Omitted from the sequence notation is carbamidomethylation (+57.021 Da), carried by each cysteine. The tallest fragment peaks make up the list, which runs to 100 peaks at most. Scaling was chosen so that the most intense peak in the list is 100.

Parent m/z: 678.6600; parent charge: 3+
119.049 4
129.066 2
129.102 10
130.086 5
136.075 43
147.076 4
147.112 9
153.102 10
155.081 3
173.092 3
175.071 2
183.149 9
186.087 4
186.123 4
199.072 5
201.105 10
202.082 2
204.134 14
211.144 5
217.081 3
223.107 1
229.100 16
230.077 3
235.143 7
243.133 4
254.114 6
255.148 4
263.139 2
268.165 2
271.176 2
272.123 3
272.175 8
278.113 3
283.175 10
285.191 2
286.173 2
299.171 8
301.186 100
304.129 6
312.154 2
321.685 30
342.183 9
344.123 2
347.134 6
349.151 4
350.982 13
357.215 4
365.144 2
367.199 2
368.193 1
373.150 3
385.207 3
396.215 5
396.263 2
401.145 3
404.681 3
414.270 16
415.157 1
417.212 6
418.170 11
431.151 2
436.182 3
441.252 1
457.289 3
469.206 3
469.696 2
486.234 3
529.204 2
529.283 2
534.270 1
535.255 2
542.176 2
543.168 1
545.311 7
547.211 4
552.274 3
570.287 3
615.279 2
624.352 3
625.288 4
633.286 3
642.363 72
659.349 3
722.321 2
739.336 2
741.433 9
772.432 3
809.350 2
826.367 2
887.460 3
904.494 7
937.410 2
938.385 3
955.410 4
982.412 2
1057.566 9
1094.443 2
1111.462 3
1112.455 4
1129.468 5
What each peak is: y1-H2O = 129.10, y1-NH3 = 130.09, Y immonium = 136.08, a2 = 147.08, y1 = 147.11, internal PG = 155.08, b2 = 175.07, internal PL-CO = 183.15, internal GQ = 186.09, y2-H2O = 186.12, internal SE-H2O = 199.07, internal PM-CO = 201.11, internal NS = 202.08, y2 = 204.13, internal PL = 211.14, internal SE = 217.08, internal PM = 229.10, internal ND = 230.08, internal YV-CO = 235.14, b3-H2O = 254.11, internal YV = 263.14, internal PLG = 268.17, b3 = 272.12, y3-H2O = 283.18, internal LGQ = 299.17, y3 = 301.19, y6(2+) = 321.69, internal PML = 342.18, a4 = 357.22, b4-H2O = 367.20, b4 = 385.21, y4-H2O = 396.26, y4 = 414.27, internal GQND = 415.16, internal NDNS = 431.15, internal VPML = 441.25, y5 = 545.31, b6-H2O = 552.27, b6 = 570.29, y6 = 642.36, y7 = 741.43, y8-NH3 = 887.46, y8 = 904.49, b10-H2O = 982.41, b11-H2O = 1111.46, b11-NH3 = 1112.46, b11 = 1129.47
Match: SSPLGQNDNSEYVPMLPGK via the M+1 peak (probable, 90%)
Modified residues: none
Chemical formula: C87H137N23O31S
Calculated monoisotopic mass: 2031.9572 Da
Intensity explained: 72%
Bond coverage: 12 of 18
Protein: Insulin receptor substrate 4 (IRS4, O14654)
Residues: 817-835
Species: Homo sapiens

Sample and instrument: Sample species: Homo sapiens. Proteolytic enzyme: trypsin. Method used for fragmentation: HCD.